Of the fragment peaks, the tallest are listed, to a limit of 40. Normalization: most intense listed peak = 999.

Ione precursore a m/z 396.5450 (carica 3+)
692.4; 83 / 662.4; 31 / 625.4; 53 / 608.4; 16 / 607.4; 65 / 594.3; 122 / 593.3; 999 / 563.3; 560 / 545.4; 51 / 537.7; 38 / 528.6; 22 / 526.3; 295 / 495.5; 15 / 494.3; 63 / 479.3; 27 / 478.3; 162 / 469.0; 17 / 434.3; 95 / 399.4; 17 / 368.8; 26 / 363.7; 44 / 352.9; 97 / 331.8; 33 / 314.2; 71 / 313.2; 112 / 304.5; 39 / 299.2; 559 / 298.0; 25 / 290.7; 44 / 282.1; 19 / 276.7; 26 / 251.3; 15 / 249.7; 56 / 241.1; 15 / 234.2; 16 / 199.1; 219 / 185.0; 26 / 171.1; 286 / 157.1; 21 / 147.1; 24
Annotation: 147.1 is y1, 434.3 is y3, 563.3 is y4, 662.4 is y5, 331.8 is y5^2, 526.3 is b4, 625.4 is b5, 313.2 is b5^2, 545.4 is y4-18, 607.4 is b5-18, 368.8 is b6-18^2, 608.4 is b5-18 13C
Possible peptides: {"IHQFVEC(pam)LK": 0.70, "none of these": 0.30}
Precursor neutral mass: 1186.613 Da

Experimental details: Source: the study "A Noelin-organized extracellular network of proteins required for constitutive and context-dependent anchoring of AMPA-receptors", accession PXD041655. The study covers Mus musculus and Rattus norvegicus. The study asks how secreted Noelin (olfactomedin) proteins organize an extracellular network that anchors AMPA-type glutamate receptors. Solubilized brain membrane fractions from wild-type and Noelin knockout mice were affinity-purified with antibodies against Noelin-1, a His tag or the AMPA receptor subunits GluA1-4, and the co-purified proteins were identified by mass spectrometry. Sample details: method: Orbitrap Elite, nanoLC-MS/MS, CID top-10, positive; genotype: wild type; treatment: affinity purification with anti-GluA1-4 antibody mix. Digestion was done with trypsin. Fragmentation by CID. Fragments were measured at unit resolution, so match them within 0.5 m/z.